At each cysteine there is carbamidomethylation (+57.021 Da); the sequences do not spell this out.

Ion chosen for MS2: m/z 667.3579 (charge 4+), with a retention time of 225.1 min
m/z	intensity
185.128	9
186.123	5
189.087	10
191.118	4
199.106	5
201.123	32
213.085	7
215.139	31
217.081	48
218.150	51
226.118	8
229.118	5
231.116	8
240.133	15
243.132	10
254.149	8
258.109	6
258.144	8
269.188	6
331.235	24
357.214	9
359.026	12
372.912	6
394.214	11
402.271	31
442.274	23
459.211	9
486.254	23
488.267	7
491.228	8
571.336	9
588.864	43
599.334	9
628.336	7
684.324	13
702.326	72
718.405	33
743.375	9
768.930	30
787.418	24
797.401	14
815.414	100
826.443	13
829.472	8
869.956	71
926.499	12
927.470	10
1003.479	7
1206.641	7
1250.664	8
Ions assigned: y2 218.150, y3 331.235, y4 402.271, y10^2+ 588.864, y13^2+ 718.405, y14^2+ 768.930, y15^2+ 826.443, y16^2+ 869.956, y17^2+ 926.499, b2 217.081, b4 459.211, b6 702.326, b7 815.414, y2-NH3 201.123, b6-H2O 684.324, b7-H2O 797.401, a2 189.087, a7 787.418, int AL 185.128, int LE-CO 215.139, int DL 229.118, int MV 231.116, int EK-H2O 240.133, int LE 243.132, int EK 258.144, int KDI 357.214, int DLEK 486.254
Hits: {"TDLEKDIISDTSGDFRKLMVALAK": "near certain"}
Monoisotopic mass: 2665.3997 Da
Mass error: +1.1 ppm
Share of listed intensity explained: 79%
Neutral mass: 2665.402 Da
Residues the ladder does not order: T1-D2, L3-E4, K5-D6, S12-D14, F15-V20, A23-K24

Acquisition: The sample material stems from Homo sapiens. Experimental condition: material: colon mucosa biopsy; clinical group: rheumatoid arthritis, gastrointestinal healthy; method: label-free LC-MS/MS, Q Exactive Plus, positive DDA. Protein digestion was performed with trypsin. For these spectra the fragmentation method was HCD.